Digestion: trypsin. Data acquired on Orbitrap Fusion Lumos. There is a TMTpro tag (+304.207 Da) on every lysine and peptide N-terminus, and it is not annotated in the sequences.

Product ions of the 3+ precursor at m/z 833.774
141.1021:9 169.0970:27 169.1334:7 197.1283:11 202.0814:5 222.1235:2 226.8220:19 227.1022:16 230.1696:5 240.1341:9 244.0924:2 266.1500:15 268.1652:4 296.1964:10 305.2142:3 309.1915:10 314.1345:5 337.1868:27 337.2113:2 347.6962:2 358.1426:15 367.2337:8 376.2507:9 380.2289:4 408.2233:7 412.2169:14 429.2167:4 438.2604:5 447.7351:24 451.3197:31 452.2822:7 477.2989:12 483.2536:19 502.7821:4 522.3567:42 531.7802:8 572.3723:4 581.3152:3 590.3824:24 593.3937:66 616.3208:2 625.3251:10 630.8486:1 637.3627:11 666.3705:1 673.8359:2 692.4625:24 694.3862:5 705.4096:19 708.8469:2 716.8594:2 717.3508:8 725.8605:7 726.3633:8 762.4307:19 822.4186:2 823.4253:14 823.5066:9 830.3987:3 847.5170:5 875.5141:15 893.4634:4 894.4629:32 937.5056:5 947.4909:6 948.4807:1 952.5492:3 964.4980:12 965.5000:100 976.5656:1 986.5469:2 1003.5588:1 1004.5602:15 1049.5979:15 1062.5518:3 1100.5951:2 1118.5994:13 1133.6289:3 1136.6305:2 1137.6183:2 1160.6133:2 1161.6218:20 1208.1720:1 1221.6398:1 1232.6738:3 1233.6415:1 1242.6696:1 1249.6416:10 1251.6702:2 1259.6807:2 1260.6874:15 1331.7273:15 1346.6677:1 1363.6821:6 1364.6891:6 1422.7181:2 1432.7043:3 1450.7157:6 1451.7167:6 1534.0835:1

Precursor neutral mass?
2498.300 Da, i.e. (m/z − 1.00728) × 3.

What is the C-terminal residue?
Lysine, written K.

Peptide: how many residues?
A total of 18 residues.

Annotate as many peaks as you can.
y(1)+ +K (451.3197); y(2)+ +A (522.3567); y(3)+ +A (593.3937); y(4)+ +V (692.4625); y(5)+ +M (823.5066); y(6)+ +E (952.5492); y(7)+ +P (1049.5979); y(8)+ +S (1136.6305); b(1)+ +A (376.2507); b(2)+ +T (477.2989); b(3)+ +I (590.3824); b(4)+ +D (705.4096); b(5)+ +G (762.4307); b(6)+ +L (875.5141); b(7)+ +E (1004.5602); b(8)+ +N (1118.5994); b(9)+ +M (1249.6416); b(10)+ +N (1363.6821); b(11)+ +S (1450.7157); y(9)-NH3+ (1233.6415); y(10)-NH3+ (1364.6891); b(3)-H2O+ (572.3723); b(7)-H2O+ (986.5469); b(8)-H2O+ (1100.5951); b(10)-NH3+ (1346.6677); b(11)-H2O+ (1432.7043); a(6)+ (847.5170); a(7)+ (976.5656); a(9)+ (1221.6398); a(11)+ (1422.7181); SPE internal (314.1345); PEM internal (358.1426); tag ion (305.2142); b(11)+ isotope (1451.7167)

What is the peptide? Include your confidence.
ATIDGLENMNSPEMVAAK
Confidence: 99%

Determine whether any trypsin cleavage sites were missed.
No.